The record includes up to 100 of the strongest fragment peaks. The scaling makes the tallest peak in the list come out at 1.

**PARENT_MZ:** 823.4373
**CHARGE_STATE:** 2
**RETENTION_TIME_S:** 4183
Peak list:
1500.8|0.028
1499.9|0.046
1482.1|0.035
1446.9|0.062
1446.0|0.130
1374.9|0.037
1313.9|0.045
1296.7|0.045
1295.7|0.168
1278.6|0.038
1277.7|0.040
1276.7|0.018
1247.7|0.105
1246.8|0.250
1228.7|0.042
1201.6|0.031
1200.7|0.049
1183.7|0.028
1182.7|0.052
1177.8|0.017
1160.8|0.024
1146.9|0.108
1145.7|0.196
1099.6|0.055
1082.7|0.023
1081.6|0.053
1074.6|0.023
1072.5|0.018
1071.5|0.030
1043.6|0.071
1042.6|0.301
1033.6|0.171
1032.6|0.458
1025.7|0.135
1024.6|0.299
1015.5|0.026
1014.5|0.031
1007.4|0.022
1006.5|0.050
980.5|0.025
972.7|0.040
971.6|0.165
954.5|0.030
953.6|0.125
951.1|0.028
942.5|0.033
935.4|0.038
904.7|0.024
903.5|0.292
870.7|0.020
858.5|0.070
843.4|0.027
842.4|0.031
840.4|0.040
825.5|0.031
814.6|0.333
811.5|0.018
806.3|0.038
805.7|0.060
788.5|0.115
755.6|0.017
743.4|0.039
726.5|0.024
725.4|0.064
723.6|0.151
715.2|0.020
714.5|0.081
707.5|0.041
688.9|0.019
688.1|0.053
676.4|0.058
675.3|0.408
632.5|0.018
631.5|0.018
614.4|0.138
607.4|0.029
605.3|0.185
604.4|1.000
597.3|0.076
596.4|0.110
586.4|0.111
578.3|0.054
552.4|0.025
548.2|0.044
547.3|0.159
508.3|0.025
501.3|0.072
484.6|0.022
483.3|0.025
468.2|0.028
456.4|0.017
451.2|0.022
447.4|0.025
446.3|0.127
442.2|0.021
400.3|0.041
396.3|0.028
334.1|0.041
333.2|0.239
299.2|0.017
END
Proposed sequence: TVAQTLEDLAGTIGEK (very high)
Molecular formula: C70H120N18O27; Calculated monoisotopic mass: 1644.8570 Da; Intensity explained: 83%; Bond coverage: 13 of 15; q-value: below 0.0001; Order not fixed by the main ion series: T1-V2, G14-E15
Ions assigned: 333.2 = y3 | 400.3 = b4 | 446.3 = y4 | 447.4 = y4+i | 483.3 = b5-H2O | 501.3 = b5 | 547.3 = y5 | 548.2 = y5+i | 586.4 = a6 or y6-H2O | 596.4 = b6-H2O | 604.4 = y6 | 605.3 = y6+i | 614.4 = b6 | 675.3 = y7 | 676.4 = y7+i | 714.5 = y14-H2O²⁺ | 723.6 = y14²⁺ | 725.4 = b7-H2O | 743.4 = b7 | 788.5 = y8 | 814.6 = p-H2O²⁺ | 840.4 = b8-H2O | 858.5 = b8 | 903.5 = y9 | 904.7 = y9+i | 953.6 = b9-H2O | 971.6 = b9 | 972.7 = b9+i | 1024.6 = b10-H2O | 1025.7 = b10-H2O+i | 1032.6 = y10 | 1033.6 = y10+i | 1042.6 = b10 | 1043.6 = b10+i | 1081.6 = b11-H2O | 1099.6 = b11 | 1145.7 = y11 | 1146.9 = y11+i | 1182.7 = b12-H2O | 1200.7 = b12 | 1201.6 = b12+i | 1228.7 = y12-H2O | 1246.8 = y12 | 1247.7 = y12+i | 1295.7 = b13-H2O | 1313.9 = b13 | 1374.9 = y13 | 1446.0 = y14 | 1446.9 = y14+i | 1499.9 = b15 | 1500.8 = b15+i

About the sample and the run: Sampled organism(s): Cutibacterium granulosum DSM 20700. For digestion, trypsin was used. How were the spectra acquired? On Orbitrap Fusion Lumos, using CID. Fragment masses are of low resolution, good to about 0.5 m/z.